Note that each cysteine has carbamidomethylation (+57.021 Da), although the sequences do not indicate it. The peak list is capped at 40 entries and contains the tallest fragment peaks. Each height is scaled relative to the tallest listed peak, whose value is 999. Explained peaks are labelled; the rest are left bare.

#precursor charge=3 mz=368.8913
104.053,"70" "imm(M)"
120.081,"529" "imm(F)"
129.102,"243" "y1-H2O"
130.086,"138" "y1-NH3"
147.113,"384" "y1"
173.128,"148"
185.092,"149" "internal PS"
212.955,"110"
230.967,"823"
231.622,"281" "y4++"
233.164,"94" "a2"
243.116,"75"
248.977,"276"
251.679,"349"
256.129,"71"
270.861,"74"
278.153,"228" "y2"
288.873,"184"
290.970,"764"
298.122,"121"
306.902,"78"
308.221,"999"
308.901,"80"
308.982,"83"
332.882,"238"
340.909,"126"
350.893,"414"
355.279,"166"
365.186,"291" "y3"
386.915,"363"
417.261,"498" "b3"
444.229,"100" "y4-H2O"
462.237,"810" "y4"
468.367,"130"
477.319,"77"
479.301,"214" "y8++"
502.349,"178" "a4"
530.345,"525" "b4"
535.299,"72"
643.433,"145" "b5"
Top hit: FLRIIPSMK (99%)
Modified residues: none
Error: -0.4 ppm
Explained intensity: 46%
Measured neutral mass: 1103.652 Da

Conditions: Experimental condition: run type: standard. Fragmentation technique: HCD. Origin: chemical peptide synthesis.